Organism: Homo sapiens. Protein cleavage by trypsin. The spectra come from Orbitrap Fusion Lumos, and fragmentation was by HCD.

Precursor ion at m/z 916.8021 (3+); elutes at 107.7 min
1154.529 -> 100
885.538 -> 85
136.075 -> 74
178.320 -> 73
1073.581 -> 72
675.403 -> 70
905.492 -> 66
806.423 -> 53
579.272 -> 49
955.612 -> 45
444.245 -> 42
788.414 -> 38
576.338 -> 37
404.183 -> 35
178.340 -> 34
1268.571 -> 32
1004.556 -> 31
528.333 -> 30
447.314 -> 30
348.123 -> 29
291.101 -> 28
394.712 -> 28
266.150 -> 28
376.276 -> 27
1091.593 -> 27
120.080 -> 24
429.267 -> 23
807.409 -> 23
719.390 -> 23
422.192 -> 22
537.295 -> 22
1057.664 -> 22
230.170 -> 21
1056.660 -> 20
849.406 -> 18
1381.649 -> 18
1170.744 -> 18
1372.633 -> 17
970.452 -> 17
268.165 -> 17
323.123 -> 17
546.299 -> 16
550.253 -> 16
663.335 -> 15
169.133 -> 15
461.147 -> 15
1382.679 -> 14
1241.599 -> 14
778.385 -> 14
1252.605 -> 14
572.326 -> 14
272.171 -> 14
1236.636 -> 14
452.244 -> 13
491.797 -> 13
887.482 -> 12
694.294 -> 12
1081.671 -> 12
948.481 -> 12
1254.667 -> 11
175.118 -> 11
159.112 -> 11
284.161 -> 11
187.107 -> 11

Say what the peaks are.
175.118 (y1), 272.171 (y2), 579.272 (y4), 694.294 (y5), 970.452 (y7), 1154.529 (y9), 1268.571 (y10), 1381.649 (y11), 572.326 (b3), 719.390 (b4), 806.423 (b5), 905.492 (b6), 1004.556 (b7), 1091.593 (b8), 1254.667 (b9), 788.414 (b5-H2O), 887.482 (b6-H2O), 1073.581 (b8-H2O), 1236.636 (b9-H2O), 120.080 (imm. F), 136.075 (imm. Y), 230.170 (whole tag)

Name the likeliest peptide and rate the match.
1. [+229.1629]-IDNFSVVSYLLNPSYLDC[+57.0215]FPR, probability 99%